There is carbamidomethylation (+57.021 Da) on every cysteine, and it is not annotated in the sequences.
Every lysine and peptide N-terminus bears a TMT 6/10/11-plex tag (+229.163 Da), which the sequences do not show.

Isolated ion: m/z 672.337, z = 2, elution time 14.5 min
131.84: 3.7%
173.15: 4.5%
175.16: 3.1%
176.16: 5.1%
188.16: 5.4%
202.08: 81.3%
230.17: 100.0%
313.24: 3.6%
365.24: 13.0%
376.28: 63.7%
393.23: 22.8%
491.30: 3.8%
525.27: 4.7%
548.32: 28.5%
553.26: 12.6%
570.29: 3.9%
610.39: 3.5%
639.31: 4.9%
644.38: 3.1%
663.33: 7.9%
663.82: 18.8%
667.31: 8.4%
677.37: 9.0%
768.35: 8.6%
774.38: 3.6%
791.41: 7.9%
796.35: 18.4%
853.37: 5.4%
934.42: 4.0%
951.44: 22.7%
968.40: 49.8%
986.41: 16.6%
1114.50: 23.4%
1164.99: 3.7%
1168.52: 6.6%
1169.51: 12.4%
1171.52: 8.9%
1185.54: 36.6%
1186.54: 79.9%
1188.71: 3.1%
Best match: YCNEGDK (99%)
Chemical formula: C51[13C]8H92N12[15N]2O19S; Calculated monoisotopic mass: 1342.6593 Da; Explained intensity: 58%; Bonds covered: 6 of 6; Termini: one end was not made by the enzyme
Identified fragments:
131.84: 3.7% "none"
173.15: 4.5% "none"
175.16: 3.1% "none"
176.16: 5.1% "none"
188.16: 5.4% "none"
202.08: 81.3% "none"
230.17: 100.0% "cleaved tag"
313.24: 3.6% "none"
365.24: 13.0% "a(1)"
376.28: 63.7% "y(1)"
393.23: 22.8% "b(1)"
491.30: 3.8% "y(2)"
525.27: 4.7% "a(2)"
548.32: 28.5% "y(3)"
553.26: 12.6% "b(2)"
570.29: 3.9% "none"
610.39: 3.5% "none"
639.31: 4.9% "a(3)"
644.38: 3.1% "none"
663.33: 7.9% "precursor-H2O++"
663.82: 18.8% "precursor-NH3++"
667.31: 8.4% "b(3)"
677.37: 9.0% "y(4)"
768.35: 8.6% "a(4)"
774.38: 3.6% "y(5)-NH3"
791.41: 7.9% "y(5)"
796.35: 18.4% "b(4)"
853.37: 5.4% "b(5)"
934.42: 4.0% "y(6)-NH3"
951.44: 22.7% "y(6)"
968.40: 49.8% "b(6)"
986.41: 16.6% "none"
1114.50: 23.4% "none"
1164.99: 3.7% "none"
1168.52: 6.6% "none"
1169.51: 12.4% "none"
1171.52: 8.9% "none"
1185.54: 36.6% "none"
1186.54: 79.9% "none"
1188.71: 3.1% "none"

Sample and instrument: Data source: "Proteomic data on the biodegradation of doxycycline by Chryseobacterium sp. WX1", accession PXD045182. Sample from Chryseobacterium sp. P567. Recorded for this sample: strain: WX1; material: cells; time: 24 h; medium: doxycycline degradation medium. Enzymatic digestion was performed using trypsin. These are HCD spectra acquired on Orbitrap Exploris 480.